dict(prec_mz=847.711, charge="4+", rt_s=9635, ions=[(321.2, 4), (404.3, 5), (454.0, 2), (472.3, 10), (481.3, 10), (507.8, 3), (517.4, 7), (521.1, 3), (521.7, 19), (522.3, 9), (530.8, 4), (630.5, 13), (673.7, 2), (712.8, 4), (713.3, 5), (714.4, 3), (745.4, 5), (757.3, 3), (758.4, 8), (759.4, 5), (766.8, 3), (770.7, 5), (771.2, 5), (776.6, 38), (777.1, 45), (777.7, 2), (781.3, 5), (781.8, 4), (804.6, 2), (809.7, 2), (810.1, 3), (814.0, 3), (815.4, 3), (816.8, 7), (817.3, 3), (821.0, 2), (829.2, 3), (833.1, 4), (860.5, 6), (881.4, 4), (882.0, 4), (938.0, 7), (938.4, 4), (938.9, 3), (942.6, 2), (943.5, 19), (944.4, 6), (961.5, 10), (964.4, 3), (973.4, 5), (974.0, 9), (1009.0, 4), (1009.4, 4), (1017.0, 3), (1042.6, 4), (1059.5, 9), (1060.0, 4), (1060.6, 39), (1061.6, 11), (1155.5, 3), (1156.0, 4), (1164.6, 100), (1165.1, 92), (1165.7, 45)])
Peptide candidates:
1. (tmtpro)-VLLDDTVPLTAAIEASQSLQSHTEYIIR (secure)
Modified residues: a TMTpro tag on the N-terminus; Bond coverage: 9 of 27; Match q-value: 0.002; From protein: PX domain-containing protein kinase-like protein (PXK, Q7Z7A4); Protein positions: 12-39; Species: Homo sapiens
Ion assignments:
m/z 404.3: b1+
m/z 481.3: b6++
m/z 517.4: b2+
m/z 630.5: b3+ or y10++
m/z 745.4: b4+
m/z 777.1: y21+++
m/z 860.5: b5+
m/z 938.0: y16++
m/z 943.5: b6-H2O+
m/z 944.4: b6-H2O+ M+1
m/z 961.5: b6+
m/z 1009.0: y18++
m/z 1042.6: b7-H2O+
m/z 1059.5: y19++
m/z 1060.6: b7+
m/z 1061.6: b7+ M+1
m/z 1164.6: y21++

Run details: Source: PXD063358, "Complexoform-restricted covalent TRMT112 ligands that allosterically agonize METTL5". Sample: Homo sapiens. Chemical proteomic (activity-based protein profiling) study of bicyclopyrrolidine acrylamide stereoprobes to find proteins they engage stereoselectively in human cancer cells, leading to a TRMT112 ligand that acts only in the METTL5 complex. These runs are fractions of one TMT multiplex from protein-directed ABPP in Ramos cells pretreated with non-alkyne competitors or DMSO and then with stereomatched alkyne probes. Recorded for this sample: strain: Ramos; material: cells; extract: streptavidin enrichment of probe-labelled proteins (protein-directed ABPP); method: TMT multiplex, MS3, Orbitrap; multiplexed conditions: DMSO or competitors FWG-1A, FWG-1B, FWG-2A, FWG-2B (50 µM, 3 h) followed by alkyne probes FWG-3A, FWG-3B, FWG-4A, FWG-4B (10 µM, 1 h); fraction: 08. Digested with trypsin. Fragmentation mode: CID. Fragment tolerance: 0.5 m/z.